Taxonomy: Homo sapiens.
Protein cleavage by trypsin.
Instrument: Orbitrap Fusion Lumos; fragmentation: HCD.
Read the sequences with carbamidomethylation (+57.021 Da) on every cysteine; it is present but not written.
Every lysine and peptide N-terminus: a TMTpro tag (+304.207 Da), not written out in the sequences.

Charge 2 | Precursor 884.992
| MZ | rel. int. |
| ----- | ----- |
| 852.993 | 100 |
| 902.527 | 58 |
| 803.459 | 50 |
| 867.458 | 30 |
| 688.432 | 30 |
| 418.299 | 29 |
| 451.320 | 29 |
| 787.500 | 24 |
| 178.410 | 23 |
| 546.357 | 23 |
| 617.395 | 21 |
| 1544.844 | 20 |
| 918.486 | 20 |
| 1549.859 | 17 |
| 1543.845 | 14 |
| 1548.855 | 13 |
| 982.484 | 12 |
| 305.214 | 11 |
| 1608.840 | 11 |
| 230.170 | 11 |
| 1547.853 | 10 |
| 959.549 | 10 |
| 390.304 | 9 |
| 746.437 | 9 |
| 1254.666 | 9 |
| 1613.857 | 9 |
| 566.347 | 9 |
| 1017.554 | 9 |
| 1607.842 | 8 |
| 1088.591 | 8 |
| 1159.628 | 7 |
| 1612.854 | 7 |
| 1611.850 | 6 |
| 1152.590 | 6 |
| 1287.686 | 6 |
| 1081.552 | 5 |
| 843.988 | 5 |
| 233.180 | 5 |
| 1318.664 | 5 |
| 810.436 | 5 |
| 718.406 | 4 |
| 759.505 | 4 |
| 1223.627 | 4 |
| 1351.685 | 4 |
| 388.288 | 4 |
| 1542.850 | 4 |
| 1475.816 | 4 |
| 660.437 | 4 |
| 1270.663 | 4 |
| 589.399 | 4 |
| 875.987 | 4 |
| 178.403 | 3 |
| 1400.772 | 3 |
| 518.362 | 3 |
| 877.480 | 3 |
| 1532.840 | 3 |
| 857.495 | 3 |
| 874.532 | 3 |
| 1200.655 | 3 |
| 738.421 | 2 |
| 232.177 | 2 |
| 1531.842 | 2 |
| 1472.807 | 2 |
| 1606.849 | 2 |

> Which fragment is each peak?
451.320 -> y1+, 566.347 -> y2+, 810.436 -> y4+, 867.458 -> y5+, 982.484 -> y6+, 1081.552 -> y7+, 1152.590 -> y8+, 1223.627 -> y9+, 1351.685 -> y10+, 418.299 -> b1+, 546.357 -> b2+, 617.395 -> b3+, 688.432 -> b4+, 787.500 -> b5+, 902.527 -> b6+, 959.549 -> b7+, 1318.664 -> b10+, 746.437 -> y4-CH4SO+, 803.459 -> y5-CH4SO+, 918.486 -> y6-CH4SO+, 1017.554 -> y7-CH4SO+, 1088.591 -> y8-CH4SO+, 1159.628 -> y9-CH4SO+, 1287.686 -> y10-CH4SO+, 1254.666 -> b10-CH4SO+, 390.304 -> a1+, 518.362 -> a2+, 589.399 -> a3+, 660.437 -> a4+, 759.505 -> a5+, 874.532 -> a6+, 852.993 -> parent-CH4SO++, 875.987 -> parent-H2O++, 305.214 -> intact tag

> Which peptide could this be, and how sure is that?
1) LQAAVDGPM[+15.9949]DK (secure, 99%)

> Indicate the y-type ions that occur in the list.
y1, y2, y4, y5, y6, y7, y8, y9 and y10.

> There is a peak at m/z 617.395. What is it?
The annotation at m/z 617.395 is b3+, which stands for the first 3 residues (LQA), charge 1+.

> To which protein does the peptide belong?
B-cell receptor-associated protein 31 (BCAP31, P51572), residues 233 to 243.